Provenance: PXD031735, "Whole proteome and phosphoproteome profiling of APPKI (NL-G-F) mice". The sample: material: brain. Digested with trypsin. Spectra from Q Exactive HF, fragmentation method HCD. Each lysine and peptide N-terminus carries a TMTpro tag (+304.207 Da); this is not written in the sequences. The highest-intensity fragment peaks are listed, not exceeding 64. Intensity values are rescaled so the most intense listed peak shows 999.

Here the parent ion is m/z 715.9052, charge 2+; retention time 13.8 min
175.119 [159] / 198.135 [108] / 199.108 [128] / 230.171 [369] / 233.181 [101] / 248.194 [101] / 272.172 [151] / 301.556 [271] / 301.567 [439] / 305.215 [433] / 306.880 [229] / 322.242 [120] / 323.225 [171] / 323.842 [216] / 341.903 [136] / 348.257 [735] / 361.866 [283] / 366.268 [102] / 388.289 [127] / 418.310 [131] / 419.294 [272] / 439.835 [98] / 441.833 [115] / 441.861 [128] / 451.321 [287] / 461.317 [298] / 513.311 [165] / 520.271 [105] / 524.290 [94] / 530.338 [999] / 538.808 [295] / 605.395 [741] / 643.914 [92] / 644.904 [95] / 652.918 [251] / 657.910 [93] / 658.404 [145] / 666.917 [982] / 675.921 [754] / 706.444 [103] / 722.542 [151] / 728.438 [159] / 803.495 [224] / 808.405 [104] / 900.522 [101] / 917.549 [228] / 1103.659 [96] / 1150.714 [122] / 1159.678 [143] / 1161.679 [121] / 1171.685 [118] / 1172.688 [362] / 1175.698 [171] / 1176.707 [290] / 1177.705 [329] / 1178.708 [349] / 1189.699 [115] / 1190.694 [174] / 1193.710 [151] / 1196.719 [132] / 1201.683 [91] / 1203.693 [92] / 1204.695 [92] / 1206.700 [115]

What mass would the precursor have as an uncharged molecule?
First m/z − 1.00728, then × 2: 1429.796 Da.

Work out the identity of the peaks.
ion	m/z
y1	451.321
y3	605.395
y4	706.444
y5	803.495
b1	461.317
b2-H3PO4	530.338
b4-H3PO4	728.438
b4-H2O	808.405
precursor-H3PO4²⁺	666.917
cleaved tag	305.215

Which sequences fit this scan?
RS(ph)PTPGK
Estimated probability: 99%
Could also be: none found

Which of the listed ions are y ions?
y1, y3, y4 and y5.

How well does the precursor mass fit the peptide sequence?
The calculated m/z comes out at 715.9043, for an error of +1.3 ppm.

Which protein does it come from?
Microtubule-associated protein 1A (Map1a, Q9QYR6), residues 2602 to 2608.